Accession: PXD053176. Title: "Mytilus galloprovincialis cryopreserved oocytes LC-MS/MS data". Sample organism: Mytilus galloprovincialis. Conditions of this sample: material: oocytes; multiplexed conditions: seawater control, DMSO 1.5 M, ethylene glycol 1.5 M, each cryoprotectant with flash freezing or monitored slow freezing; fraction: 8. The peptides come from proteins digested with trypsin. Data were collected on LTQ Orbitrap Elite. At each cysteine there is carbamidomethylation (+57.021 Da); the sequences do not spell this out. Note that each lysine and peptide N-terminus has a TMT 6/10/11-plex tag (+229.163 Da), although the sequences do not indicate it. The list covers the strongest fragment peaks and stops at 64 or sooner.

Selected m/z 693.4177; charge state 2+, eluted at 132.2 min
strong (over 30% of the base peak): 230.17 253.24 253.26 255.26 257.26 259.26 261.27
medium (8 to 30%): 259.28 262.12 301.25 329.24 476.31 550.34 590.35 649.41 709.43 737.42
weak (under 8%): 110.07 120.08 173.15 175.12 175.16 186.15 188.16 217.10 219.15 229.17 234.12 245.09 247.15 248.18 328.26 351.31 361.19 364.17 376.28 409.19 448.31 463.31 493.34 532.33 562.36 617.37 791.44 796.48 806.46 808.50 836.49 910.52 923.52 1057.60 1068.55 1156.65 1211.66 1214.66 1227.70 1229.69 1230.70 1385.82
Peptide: VFNFVSSK - 0.99
Modified residues: only the fixed ones
Mass error: +6.4 ppm
Intensity explained: 41%
Protein match: Large ribosomal subunit protein eL24 (MGAL_10B009541, A0A8B6C757)
Taxon: Mytilus galloprovincialis
Precursor neutral mass: 1384.821 Da
Peak annotations: y1 +K = 376.28, y2 +S = 463.31, y3 +S = 550.34, y4 +V = 649.41, y5 +F = 796.48, y6 +N = 910.52, y7 +F = 1057.60, b1 +V = 329.24, b2 +F = 476.31, b3 +N = 590.35, b4 +F = 737.42, b5 +V = 836.49, b6 +S = 923.52, y3-H2O = 532.33, a1 = 301.25, a2 = 448.31, a3 = 562.36, a4 = 709.43, a5 = 808.50, internal NFV = 361.19, internal FNF = 409.19, immonium F = 120.08, whole tag = 230.17